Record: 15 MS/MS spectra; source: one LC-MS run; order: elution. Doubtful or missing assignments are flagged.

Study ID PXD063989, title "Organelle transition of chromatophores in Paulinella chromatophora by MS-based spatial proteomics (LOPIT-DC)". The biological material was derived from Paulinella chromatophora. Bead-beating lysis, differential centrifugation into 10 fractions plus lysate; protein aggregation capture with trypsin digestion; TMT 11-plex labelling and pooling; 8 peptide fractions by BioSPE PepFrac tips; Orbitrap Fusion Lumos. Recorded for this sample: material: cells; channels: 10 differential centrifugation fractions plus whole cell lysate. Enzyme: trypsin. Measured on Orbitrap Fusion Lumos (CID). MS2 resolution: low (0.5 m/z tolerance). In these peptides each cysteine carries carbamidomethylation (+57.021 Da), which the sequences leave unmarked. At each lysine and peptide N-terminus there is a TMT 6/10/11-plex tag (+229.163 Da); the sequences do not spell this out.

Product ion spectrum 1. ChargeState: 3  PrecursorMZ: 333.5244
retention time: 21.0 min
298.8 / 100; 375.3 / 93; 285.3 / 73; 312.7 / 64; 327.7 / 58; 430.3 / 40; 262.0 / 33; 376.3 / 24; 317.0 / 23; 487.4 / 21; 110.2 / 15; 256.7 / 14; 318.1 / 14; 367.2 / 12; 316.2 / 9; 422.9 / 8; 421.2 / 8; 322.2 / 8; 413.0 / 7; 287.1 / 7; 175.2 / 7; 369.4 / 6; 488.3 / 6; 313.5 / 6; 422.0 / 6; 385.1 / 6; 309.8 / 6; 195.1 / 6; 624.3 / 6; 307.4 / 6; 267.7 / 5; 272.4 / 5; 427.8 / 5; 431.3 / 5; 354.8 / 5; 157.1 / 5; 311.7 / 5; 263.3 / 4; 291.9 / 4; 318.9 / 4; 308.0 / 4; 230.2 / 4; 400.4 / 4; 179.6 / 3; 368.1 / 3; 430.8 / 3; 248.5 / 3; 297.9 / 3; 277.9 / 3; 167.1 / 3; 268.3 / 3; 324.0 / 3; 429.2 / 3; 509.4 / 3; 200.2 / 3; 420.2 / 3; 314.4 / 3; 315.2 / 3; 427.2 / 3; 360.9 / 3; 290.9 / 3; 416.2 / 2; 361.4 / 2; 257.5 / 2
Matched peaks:
y1 +R	175.2
y2 +S	262.0
y3 +L	375.3
y4++ +H	256.7
y5++ +G	285.3
b2 +AE	430.3
b3 +G	487.4
b4 +H	624.3
b4++	312.7
prec-H2O+++	327.7
immonium H	110.2
y3 isotope	376.3
b3 isotope	488.3
Candidates, best first:
  AEGHLSR, 0.70
  another sequence or form, 0.30

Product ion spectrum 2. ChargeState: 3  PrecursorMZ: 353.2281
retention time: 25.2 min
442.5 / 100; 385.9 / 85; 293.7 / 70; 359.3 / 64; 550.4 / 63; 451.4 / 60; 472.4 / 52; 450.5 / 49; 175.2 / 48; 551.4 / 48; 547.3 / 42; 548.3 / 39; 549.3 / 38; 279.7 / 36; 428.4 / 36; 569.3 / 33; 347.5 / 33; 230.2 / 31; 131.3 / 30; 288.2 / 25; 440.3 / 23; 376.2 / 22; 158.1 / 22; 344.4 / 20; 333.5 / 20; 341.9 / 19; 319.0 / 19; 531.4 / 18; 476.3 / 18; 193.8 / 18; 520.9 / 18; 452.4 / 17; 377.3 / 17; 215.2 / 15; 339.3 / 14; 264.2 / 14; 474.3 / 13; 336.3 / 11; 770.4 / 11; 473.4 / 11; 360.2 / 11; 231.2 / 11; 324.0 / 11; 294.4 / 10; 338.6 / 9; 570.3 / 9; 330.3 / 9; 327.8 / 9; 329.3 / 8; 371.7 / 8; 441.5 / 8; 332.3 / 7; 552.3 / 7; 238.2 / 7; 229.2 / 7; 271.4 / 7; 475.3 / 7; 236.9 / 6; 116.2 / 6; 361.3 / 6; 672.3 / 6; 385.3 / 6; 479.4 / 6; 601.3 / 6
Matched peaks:
y1 +R	175.2
y2 +L	288.2
y3 +A	359.3
y4 +I	472.4
y4++	236.9
y5 +E	601.3
y6 +A	672.3
b1++ +R	193.8
b2++ +A	229.2
b3++ +E	293.7
b5++ +IA	385.9
b6++ +L	442.5
y1-NH3	158.1
b2-NH3	440.3
b3-NH3	569.3
prec-H2O+++	347.5
y3 isotope	360.2
b2-NH3 isotope	441.5
y4 isotope	473.4
b3-NH3 isotope	570.3
Candidates, best first:
  RAEIALR, 0.90

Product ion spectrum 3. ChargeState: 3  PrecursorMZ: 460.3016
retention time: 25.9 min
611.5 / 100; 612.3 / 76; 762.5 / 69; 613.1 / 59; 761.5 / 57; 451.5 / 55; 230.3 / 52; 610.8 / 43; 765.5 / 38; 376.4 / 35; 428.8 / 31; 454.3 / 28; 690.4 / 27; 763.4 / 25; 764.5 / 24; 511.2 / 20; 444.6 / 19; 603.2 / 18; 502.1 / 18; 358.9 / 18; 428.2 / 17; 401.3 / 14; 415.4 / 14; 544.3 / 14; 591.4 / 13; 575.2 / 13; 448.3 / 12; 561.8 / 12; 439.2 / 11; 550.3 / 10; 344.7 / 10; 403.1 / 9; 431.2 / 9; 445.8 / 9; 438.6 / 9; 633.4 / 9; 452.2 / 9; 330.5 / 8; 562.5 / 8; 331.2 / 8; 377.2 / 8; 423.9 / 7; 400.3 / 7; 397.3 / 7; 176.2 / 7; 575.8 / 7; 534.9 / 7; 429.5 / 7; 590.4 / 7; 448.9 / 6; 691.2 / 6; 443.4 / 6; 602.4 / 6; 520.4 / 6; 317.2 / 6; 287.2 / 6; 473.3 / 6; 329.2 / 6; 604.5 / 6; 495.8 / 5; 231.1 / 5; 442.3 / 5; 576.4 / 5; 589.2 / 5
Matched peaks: none made
Candidates, best first: no confident match

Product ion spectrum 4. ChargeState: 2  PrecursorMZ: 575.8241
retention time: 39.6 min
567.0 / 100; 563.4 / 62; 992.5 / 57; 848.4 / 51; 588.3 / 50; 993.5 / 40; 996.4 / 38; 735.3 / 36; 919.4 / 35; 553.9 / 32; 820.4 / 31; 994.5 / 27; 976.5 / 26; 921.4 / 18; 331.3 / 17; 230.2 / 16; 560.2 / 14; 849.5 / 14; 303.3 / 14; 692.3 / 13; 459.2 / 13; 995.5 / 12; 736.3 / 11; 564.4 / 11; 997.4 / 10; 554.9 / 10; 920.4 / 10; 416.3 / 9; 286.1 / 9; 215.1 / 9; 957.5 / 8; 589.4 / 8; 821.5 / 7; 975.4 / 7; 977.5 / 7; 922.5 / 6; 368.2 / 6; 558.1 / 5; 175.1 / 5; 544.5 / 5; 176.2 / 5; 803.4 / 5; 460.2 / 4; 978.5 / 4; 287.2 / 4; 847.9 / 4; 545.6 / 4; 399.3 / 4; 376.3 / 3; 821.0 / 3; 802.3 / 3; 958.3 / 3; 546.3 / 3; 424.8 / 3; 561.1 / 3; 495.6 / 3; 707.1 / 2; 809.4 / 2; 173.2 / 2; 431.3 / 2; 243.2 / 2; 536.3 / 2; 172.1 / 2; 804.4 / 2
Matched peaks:
y1 +R	175.1
y4 +LAG	416.3
y5 +F	563.4
y6 +E	692.3
y7 +Q	820.4
b1 +T	331.3
b2 +Q	459.2
b3 +E	588.3
b4 +F	735.3
b5 +L	848.4
b6 +A	919.4
b7 +G	976.5
y2-NH3	215.1
y3-NH3	286.1
y5-NH3	546.3
y7-H2O	802.3
y7-NH3	803.4
a2	431.3
a3	560.2
a1 or y3	303.3
prec-H2O++	567.0
b2 isotope	460.2
y5 isotope	564.4
b3 isotope	589.4
b4 isotope	736.3
y7-NH3 isotope	804.4
b5 isotope	849.5
b6 isotope	920.4
b7 isotope	977.5
Candidates, best first:
  TQEFLAGR, 0.99

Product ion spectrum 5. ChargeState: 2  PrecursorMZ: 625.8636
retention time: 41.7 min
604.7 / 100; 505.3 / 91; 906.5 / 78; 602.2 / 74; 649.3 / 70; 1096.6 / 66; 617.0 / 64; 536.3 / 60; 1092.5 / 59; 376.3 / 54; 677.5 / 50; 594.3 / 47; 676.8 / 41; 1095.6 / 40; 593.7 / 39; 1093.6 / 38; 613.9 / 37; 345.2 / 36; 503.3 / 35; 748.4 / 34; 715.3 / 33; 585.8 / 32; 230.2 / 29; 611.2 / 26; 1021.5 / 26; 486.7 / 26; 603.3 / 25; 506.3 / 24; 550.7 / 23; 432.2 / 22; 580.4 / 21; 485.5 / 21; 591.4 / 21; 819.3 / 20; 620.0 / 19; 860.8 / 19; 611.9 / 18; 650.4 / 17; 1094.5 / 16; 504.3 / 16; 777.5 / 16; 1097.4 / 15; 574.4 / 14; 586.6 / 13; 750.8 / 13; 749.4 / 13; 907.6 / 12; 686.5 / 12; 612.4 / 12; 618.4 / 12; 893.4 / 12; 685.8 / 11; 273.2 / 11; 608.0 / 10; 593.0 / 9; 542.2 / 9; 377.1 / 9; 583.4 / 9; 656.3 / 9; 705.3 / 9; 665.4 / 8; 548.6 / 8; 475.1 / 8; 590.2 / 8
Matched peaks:
y1 +K	376.3
y2 +C	536.3
y3 +L	649.3
y4 +V	748.4
y5 +A	819.3
y6 +S	906.5
b1 +D	345.2
b2 +S	432.2
b3 +A	503.3
b4 +V	602.2
b5 +L	715.3
a3	475.1
prec-H2O++	617.0
y1 isotope	377.1
b3 isotope	504.3
b4 isotope	603.3
y3 isotope	650.4
y4 isotope	749.4
y6 isotope	907.6
Candidates, best first:
  DSAVLCK, 0.95

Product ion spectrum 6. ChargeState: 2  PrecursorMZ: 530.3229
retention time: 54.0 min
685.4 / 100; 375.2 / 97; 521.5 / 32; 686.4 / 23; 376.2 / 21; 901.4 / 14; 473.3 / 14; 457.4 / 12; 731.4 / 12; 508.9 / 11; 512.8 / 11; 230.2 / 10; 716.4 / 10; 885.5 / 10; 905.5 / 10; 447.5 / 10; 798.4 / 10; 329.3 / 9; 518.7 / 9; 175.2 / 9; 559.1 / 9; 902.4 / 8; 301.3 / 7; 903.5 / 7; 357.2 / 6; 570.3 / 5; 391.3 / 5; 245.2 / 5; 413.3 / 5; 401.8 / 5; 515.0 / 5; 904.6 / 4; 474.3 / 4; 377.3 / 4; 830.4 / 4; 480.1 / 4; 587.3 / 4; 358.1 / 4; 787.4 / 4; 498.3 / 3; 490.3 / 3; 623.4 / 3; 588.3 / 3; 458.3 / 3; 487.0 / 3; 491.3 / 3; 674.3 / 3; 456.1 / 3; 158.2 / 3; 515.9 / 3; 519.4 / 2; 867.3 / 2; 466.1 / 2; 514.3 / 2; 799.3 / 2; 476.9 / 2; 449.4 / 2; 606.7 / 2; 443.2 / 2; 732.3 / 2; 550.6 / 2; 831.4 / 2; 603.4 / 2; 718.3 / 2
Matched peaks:
y1 +R	175.2
y3 +LS	375.2
y4 +D	490.3
y5 +I	603.4
y6 +Q	731.4
b1 +V	329.3
b2 +Q	457.4
b3 +I	570.3
b4 +D	685.4
b5 +L	798.4
b6 +S	885.5
y1-NH3	158.2
y2-NH3	245.2
y4-NH3	473.3
a1	301.3
prec-H2O++	521.5
y3 isotope	376.2
b2 isotope	458.3
y4-NH3 isotope	474.3
b4 isotope	686.4
y6 isotope	732.3
b5 isotope	799.3
Candidates, best first:
  VQIDLSR, 0.90

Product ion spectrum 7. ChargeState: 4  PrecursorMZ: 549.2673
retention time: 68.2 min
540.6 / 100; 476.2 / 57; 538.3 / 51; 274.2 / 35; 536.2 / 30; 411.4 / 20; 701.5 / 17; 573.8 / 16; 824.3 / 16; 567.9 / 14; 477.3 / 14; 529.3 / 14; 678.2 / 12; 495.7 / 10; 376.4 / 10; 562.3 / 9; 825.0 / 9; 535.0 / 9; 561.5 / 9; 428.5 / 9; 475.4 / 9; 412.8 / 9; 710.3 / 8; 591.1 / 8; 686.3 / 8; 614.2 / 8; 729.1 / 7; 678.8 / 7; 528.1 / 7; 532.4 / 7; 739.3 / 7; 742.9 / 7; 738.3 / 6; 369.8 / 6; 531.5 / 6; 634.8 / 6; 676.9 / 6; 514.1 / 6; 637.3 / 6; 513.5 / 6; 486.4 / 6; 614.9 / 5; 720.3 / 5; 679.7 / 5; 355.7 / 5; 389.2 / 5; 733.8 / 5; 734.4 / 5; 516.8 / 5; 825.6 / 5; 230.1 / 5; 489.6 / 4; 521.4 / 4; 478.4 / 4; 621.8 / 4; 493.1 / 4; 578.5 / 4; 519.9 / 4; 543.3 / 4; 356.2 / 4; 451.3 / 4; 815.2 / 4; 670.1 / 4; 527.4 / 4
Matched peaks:
y2 +VR	274.2
y3 +D	389.2
y4 +S	476.2
y6 +YA	710.3
y7 +N	824.3
y7++	412.8
y10++ +QGA	540.6
y12++ +QM[Oxidation]	678.2
b3 +FPY	637.3
b4 +T	738.3
y5-H2O	529.3
y4 isotope	477.3
Candidates, best first:
  FPYTTQM[Oxidation]QGANYASDVR, 0.99

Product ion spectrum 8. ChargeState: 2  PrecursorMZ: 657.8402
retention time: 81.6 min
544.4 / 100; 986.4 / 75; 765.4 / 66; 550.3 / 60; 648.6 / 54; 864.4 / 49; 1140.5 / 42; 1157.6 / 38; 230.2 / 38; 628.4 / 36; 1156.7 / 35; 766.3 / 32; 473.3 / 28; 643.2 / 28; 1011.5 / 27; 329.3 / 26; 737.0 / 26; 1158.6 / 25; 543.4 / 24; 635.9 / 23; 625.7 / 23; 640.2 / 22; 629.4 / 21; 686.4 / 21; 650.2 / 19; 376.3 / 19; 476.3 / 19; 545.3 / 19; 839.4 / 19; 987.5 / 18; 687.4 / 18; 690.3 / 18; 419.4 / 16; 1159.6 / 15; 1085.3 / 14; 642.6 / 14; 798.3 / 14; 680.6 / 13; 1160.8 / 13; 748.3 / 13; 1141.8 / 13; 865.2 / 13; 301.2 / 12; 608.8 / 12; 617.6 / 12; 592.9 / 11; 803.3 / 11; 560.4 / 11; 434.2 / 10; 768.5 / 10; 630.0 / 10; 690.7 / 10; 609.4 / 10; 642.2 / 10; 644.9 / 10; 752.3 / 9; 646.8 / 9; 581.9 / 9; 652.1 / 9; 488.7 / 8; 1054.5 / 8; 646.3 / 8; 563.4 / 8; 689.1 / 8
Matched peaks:
y4	550.3
y6 +CE	839.4
y7 +F	986.4
b1 +V	329.3
b2 +F	476.3
b4 +CE	765.4
b5 +V	864.4
b6 +F	1011.5
b7 +E	1140.5
y3-NH3	434.2
a1	301.2
prec-H2O++	648.6
b4 isotope	766.3
y7 isotope	987.5
Candidates, best first:
  VFCEVFER, 0.95

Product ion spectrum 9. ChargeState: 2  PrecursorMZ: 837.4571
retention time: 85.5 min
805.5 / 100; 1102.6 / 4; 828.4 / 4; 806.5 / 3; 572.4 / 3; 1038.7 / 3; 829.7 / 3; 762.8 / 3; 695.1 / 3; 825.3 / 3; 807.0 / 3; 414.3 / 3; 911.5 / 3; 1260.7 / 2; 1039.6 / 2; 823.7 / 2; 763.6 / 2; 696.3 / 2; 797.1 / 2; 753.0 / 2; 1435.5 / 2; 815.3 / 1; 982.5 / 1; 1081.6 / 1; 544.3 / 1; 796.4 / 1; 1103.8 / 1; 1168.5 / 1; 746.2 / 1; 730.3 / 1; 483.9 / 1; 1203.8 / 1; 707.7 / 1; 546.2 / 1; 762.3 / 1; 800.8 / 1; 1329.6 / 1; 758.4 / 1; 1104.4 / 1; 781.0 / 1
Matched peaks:
y10	1102.6
y12 +GT	1260.7
b2 +AL	414.3
b4 +GT	572.4
b7 +PLE	911.5
prec-H2O++	828.4
Candidates, best first:
  ALGTPLEAM[Oxidation]AEAVR, 0.90

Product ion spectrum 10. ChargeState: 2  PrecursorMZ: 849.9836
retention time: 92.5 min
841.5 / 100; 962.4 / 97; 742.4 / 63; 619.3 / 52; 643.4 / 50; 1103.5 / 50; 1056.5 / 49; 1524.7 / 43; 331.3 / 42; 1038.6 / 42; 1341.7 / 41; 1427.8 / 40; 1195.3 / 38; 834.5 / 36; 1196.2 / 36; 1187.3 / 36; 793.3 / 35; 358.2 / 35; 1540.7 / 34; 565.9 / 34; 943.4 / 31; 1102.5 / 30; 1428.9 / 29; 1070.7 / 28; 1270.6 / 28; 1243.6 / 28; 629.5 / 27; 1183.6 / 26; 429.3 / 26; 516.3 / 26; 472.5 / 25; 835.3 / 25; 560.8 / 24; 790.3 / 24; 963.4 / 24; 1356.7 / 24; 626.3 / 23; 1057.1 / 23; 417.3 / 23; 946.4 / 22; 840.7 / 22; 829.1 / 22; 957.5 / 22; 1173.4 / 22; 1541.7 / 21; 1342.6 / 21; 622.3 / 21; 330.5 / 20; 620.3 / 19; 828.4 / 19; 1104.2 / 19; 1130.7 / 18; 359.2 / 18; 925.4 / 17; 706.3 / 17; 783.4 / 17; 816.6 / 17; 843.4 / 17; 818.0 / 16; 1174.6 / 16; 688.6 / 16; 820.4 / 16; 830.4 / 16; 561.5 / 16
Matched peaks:
y3 +LER	417.3
y5 +PE	643.4
y7 +SL	843.4
y8 +N	957.5
y9 +I	1070.7
y10 +I	1183.6
y11 +S	1270.6
y12 +A	1341.7
b1 +Q	358.2
b2 +A	429.3
b3 +S	516.3
b4 +I	629.5
b5 +I	742.4
b7 +NS	943.4
b8 +L	1056.5
b12	1524.7
y5-NH3	626.3
b7-H2O	925.4
b8-H2O	1038.6
y12 isotope	1342.6
Candidates, best first:
  QASIINSLPELER, 0.99

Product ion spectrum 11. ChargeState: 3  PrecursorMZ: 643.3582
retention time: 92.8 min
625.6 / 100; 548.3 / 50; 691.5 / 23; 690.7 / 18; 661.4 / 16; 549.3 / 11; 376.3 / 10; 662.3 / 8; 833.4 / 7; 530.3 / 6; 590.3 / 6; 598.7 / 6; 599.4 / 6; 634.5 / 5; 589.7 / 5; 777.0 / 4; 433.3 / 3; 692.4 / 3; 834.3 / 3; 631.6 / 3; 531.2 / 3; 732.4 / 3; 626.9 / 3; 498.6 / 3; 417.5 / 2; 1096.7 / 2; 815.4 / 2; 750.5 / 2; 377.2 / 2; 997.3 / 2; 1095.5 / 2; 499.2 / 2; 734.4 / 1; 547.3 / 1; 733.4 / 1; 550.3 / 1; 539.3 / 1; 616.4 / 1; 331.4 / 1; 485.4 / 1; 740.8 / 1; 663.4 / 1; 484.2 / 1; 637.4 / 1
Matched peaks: none made
Candidates, best first: no reliable match

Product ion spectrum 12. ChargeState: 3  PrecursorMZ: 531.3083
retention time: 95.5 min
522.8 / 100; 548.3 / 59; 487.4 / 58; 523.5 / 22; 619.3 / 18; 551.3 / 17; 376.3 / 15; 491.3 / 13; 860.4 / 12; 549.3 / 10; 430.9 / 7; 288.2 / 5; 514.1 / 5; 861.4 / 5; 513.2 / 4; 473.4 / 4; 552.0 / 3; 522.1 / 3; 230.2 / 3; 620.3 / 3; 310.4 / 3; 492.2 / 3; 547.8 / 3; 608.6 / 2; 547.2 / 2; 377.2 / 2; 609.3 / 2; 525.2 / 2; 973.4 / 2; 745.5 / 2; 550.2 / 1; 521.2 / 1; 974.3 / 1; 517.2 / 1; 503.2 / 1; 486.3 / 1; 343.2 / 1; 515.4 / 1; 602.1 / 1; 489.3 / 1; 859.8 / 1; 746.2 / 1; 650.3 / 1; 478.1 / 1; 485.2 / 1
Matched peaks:
y1 +K	376.3
y2 +D	491.3
y3 +G	548.3
y4 +A	619.3
y4++	310.4
b6	860.4
b6++	430.9
b7++ +I	487.4
b8++ +A	522.8
b9++ +G	551.3
b10++ +D	609.3
y1 isotope	377.2
y2 isotope	492.2
y3 isotope	549.3
y4 isotope	620.3
b6 isotope	861.4
Candidates, best first:
  ITGPFDIAGDK, 0.99

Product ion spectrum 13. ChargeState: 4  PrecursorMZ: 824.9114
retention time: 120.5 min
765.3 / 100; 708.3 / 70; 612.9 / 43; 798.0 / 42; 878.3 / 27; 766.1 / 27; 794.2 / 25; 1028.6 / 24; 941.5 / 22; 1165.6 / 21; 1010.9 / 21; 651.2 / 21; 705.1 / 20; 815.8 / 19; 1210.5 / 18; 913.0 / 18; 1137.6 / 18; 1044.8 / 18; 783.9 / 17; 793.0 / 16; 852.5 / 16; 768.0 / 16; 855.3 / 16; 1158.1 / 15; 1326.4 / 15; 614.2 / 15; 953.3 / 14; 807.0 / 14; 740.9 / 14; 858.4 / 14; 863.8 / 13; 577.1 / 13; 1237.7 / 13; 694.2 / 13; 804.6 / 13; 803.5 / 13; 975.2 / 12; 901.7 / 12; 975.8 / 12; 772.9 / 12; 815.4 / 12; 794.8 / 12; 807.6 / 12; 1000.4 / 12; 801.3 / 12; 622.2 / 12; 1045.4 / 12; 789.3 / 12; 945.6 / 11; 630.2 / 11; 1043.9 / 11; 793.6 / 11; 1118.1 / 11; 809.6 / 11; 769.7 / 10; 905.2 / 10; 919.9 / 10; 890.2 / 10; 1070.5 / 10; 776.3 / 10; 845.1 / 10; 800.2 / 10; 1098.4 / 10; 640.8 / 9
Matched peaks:
y3 +CDK	651.2
y4 +G	708.3
y5 +G	765.3
y6 +I	878.3
y14++	855.3
b7	941.5
b8 +E	1070.5
b13++	794.2
b14++ +Q	858.4
b19++	1118.1
Candidates, best first:
  EVIADAIETACNAQSM[Oxidation]DGLLAIGGCDK, 0.90

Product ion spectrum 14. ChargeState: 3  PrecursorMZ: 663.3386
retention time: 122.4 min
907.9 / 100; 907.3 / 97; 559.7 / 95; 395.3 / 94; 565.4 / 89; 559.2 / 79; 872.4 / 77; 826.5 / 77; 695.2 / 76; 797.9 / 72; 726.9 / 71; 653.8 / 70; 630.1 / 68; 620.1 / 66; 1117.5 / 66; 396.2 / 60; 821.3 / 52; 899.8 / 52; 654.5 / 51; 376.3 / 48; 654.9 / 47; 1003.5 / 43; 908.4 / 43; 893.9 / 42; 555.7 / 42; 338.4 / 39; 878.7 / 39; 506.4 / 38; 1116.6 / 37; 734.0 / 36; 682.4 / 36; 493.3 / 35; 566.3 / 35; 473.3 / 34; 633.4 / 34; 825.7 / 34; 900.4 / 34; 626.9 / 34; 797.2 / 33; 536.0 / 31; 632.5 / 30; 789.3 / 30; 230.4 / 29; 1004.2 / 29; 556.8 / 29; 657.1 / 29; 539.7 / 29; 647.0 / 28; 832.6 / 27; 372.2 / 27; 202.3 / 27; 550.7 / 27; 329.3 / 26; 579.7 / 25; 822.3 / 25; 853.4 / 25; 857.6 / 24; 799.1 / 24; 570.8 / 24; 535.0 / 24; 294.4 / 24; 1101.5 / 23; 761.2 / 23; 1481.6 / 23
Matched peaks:
y2 +YR	338.4
y3 +G	395.3
y5 +GL	565.4
y7 +FC	872.4
y8++ +I	493.3
y9++ +D	550.7
y11++ +IV	657.1
b5	789.3
b7 +VD	1003.5
b8 +I	1116.6
b8++	559.2
b9++ +F	632.5
b14++	907.9
y5 isotope	566.3
Candidates, best first:
  TTEDIVDIFCGLGYR, 0.90

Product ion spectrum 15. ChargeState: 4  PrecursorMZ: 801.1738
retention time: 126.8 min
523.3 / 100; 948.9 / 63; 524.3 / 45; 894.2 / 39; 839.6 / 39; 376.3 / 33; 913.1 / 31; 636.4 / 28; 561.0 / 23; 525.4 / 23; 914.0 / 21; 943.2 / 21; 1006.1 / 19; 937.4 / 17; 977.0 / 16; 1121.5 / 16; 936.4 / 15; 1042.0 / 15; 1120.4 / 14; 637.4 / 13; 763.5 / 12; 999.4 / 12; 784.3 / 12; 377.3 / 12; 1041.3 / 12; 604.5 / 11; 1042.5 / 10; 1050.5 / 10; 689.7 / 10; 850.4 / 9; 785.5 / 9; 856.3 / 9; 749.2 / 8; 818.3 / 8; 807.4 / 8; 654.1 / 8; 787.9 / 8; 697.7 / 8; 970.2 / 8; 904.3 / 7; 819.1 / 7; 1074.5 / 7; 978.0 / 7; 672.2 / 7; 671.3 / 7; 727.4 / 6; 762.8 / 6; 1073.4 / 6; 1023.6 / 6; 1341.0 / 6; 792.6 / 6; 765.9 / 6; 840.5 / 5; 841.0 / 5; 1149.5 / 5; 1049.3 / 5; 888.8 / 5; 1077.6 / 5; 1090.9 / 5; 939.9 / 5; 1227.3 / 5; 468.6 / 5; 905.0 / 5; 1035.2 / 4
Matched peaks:
y1 +K	376.3
y2 +F	523.3
y3 +L	636.4
y11++	654.1
y16++	905.0
y19++ +SGE	1042.0
b5	807.4
b6 +E	936.4
b8 +LA	1120.4
b9++ +S	604.5
b14++	839.6
b15++ +F	913.1
b16++ +A	948.9
b17++ +G	977.0
b23++	1227.3
y1 isotope	377.3
y2 isotope	524.3
y3 isotope	637.4
Candidates, best first:
  VYEADELASGENVAFAGGGITDGLLFK, 0.90